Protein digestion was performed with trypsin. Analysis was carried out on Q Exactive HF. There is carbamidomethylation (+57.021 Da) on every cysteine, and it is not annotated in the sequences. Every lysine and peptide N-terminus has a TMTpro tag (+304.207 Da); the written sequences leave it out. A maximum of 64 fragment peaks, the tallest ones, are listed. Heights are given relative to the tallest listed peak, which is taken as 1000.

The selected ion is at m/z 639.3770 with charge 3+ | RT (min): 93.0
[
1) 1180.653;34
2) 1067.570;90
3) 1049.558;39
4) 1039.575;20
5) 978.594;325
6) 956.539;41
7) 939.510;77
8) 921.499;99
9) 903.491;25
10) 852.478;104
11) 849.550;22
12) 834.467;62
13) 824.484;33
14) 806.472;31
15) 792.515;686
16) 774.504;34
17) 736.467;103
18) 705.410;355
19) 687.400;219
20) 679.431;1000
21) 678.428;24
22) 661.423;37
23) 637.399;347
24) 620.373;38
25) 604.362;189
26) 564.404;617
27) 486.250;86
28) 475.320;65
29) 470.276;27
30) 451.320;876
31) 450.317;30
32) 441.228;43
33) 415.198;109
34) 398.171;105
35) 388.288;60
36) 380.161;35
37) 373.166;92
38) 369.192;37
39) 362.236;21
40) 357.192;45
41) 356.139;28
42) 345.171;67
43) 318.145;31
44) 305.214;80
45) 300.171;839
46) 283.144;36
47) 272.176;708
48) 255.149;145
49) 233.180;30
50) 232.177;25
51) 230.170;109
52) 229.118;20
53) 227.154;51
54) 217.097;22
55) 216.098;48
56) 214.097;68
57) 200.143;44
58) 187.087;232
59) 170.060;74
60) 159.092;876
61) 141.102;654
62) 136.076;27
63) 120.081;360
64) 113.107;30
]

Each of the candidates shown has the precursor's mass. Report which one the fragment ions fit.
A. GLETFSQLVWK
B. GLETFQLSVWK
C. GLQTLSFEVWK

GLETFSQLVWK (A). Matched b and y ions stand at 12 for A, 9 for B and 6 for C.

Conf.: 99%
Fragment ions:
| m/z | ion |
|---|---|
| 451.320 | y1 |
| 637.399 | y2 |
| 736.467 | y3 |
| 849.550 | y4 |
| 362.236 | b1 |
| 475.320 | b2 |
| 604.362 | b3 |
| 705.410 | b4 |
| 852.478 | b5 |
| 939.510 | b6 |
| 1067.570 | b7 |
| 1180.653 | b8 |
| 620.373 | y2-NH3 |
| 687.400 | b4-H2O |
| 834.467 | b5-H2O |
| 921.499 | b6-H2O |
| 1049.558 | b7-H2O |
| 824.484 | a5 |
| 1039.575 | a7 |
| 120.081 | imm(F) |
| 159.092 | imm(W) |
| 305.214 | whole tag |